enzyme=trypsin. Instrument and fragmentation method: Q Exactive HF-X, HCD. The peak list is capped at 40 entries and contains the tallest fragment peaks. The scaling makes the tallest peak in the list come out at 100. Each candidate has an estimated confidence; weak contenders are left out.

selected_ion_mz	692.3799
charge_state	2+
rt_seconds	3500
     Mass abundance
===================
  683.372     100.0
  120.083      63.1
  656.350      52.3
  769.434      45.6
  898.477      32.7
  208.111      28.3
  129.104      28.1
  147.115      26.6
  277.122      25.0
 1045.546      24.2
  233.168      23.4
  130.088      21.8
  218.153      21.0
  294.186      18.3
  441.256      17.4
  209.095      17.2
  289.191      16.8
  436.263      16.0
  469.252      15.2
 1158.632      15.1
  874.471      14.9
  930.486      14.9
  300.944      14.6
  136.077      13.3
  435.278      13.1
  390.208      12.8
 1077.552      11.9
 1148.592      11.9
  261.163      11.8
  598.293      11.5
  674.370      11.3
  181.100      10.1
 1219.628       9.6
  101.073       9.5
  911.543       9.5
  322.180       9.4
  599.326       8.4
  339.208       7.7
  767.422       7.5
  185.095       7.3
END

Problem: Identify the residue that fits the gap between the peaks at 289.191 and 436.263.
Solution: The residue mass of phenylalanine (F) is 147.068, which matches the gap of 147.072.

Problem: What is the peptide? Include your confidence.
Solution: QPIFEIGYFAAK
Est. probability: 99%

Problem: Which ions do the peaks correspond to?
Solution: 101.073 a1, 120.083 imm. F, 129.104 y1-H2O, 130.088 y1-NH3, 136.077 imm. Y, 147.115 y1, 208.111 b2-H2O, 209.095 b2-NH3, 218.153 y2, 233.168 internal IF-CO, 261.163 internal IF, 277.122 internal FE, 289.191 y3, 322.180 b3-NH3, 339.208 b3, 390.208 internal IFE, 436.263 y4, 469.252 b4-NH3, 598.293 b5-NH3, 599.326 y5, 656.350 y6, 683.372 prec-H2O^2+, 767.422 b7-H2O, 769.434 y7, 898.477 y8, 930.486 b8-H2O, 1045.546 y9, 1077.552 b9-H2O, 1148.592 b10-H2O, 1158.632 y10, 1219.628 b11-H2O